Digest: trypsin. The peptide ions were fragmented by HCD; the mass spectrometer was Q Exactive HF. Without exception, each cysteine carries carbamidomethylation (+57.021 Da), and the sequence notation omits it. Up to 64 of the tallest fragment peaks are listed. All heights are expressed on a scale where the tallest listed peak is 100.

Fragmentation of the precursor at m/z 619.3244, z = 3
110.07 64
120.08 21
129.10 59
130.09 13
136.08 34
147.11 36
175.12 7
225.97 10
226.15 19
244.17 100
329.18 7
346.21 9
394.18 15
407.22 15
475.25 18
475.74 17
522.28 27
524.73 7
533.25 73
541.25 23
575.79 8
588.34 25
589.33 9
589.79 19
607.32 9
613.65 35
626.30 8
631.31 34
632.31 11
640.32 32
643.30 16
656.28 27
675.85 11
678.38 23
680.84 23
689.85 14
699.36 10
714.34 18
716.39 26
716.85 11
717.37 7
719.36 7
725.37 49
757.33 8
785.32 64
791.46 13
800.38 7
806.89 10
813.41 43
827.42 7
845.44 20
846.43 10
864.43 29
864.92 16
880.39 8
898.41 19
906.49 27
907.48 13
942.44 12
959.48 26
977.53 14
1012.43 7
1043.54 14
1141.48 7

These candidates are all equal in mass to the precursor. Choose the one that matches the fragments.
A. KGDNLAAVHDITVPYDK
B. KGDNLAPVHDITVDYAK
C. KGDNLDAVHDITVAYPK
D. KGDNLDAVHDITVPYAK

(C)
Matches among the b and y ions: 5 for A, 2 for B, 19 for C and 15 for D.

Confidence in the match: confident
Marked peaks: 110.07 is imm H, 129.10 is y1-H2O+, 130.09 is y1-NH3+, 136.08 is imm Y, 147.11 is y1+, 226.15 is y2-H2O+, 244.17 is y2+, 407.22 is y3+, 475.74 is b9++, 522.28 is y9++, 524.73 is b10-NH3++, 533.25 is b10++, 589.79 is b11++, 613.65 is parent-NH3+++, 631.31 is b12-H2O++, 640.32 is b12++, 643.30 is b6+, 678.38 is y6+, 680.84 is b13-H2O++, 689.85 is b13++, 714.34 is b7+, 716.85 is b14-NH3++, 725.37 is b14++, 791.46 is y7+, 806.89 is b15++, 813.41 is b8+, 827.42 is y15-NH3++, 846.43 is b16-H2O++, 864.43 is y16++, 906.49 is y8+, 1043.54 is y9+